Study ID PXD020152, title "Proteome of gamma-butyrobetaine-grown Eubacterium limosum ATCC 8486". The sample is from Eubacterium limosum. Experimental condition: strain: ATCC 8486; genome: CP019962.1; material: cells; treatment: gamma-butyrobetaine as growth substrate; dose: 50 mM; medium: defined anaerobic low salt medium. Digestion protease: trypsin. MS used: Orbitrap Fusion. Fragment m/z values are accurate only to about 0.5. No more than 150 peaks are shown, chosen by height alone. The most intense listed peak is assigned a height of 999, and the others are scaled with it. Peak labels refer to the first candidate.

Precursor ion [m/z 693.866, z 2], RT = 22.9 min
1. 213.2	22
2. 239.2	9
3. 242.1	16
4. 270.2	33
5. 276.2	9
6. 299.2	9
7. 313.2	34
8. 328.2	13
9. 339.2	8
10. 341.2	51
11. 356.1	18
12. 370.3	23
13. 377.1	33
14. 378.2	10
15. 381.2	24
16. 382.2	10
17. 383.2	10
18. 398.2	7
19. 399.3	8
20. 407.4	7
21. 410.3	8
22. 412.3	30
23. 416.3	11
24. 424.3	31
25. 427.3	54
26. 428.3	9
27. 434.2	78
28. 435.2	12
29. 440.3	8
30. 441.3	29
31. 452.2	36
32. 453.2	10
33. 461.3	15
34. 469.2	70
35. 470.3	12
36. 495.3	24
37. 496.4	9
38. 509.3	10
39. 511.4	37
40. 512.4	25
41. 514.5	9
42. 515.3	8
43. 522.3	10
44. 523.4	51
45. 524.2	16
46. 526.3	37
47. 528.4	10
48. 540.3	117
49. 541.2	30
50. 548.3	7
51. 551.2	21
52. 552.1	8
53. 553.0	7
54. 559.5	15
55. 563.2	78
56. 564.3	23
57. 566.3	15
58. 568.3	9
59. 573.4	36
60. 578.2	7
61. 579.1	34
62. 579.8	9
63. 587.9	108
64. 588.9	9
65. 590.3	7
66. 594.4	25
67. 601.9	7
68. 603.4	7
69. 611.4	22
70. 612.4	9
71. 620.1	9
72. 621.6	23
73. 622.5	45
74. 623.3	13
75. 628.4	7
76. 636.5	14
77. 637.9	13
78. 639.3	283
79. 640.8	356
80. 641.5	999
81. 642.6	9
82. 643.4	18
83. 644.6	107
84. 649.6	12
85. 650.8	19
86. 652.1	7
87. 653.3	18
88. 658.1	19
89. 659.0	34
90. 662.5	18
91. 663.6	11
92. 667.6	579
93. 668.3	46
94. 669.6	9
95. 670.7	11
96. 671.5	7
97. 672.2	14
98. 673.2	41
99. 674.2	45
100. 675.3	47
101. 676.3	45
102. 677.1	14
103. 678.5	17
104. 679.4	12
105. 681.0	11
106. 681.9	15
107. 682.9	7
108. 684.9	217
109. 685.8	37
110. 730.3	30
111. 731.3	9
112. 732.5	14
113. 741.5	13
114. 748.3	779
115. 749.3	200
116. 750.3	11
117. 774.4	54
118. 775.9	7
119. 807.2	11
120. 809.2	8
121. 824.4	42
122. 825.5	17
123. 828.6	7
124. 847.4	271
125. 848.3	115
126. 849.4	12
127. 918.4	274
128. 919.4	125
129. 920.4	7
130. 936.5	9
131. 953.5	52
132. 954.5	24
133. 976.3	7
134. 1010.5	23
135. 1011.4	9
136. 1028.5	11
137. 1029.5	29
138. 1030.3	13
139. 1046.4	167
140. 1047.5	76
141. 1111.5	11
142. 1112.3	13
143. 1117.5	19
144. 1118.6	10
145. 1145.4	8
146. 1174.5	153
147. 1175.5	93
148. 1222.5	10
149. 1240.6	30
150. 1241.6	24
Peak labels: 213.2 (b2) | 270.2 (b3) | 313.2 (a4) | 341.2 (b4) | 377.1 (y3) | 378.2 (y3 M+1) | 424.3 (y8(2+)) | 434.2 (y4) | 435.2 (y4 M+1) | 441.3 (a5) | 452.2 (b5-NH3) | 453.2 (b5-NH3 M+1) | 469.2 (b5) | 470.3 (b5 M+1) | 523.4 (b6-NH3) | 524.2 (b6-NH3 M+1) | 540.3 (b6) | 541.2 (b6 M+1) | 563.2 (y5) | 564.3 (y5 M+1) | 587.9 (y12(2+)) | 611.4 (a7) | 639.3 (b7) | 644.6 (y13(2+)) | 673.2 (y6-H2O) | 674.2 (y6-NH3) | 684.9 (prec-H2O(2+)) | 730.3 (y7-H2O) | 731.3 (y7-H2O M+1) | 748.3 (y7) | 749.3 (y7 M+1) | 824.4 (b9) | 825.5 (b9 M+1) | 847.4 (y8) | 848.3 (y8 M+1) | 918.4 (y9) | 919.4 (y9 M+1) | 953.5 (b10) | 954.5 (b10 M+1) | 1010.5 (b11) | 1011.4 (b11 M+1) | 1029.5 (y10-NH3) | 1030.3 (y10-NH3 M+1) | 1046.4 (y10) | 1047.5 (y10 M+1) | 1174.5 (y12) | 1175.5 (y12 M+1) | 1240.6 (b13) | 1241.6 (b13 M+1)
Possible peptides: {"VLGAQAVGQEGTEK": "confident, 99%"}
Mods: none
Molecular formula: C58H99N17O22
Calculated mass: 1385.7151 Da
Matched intensity: 54%
Backbone bonds with an ion: 11 of 13
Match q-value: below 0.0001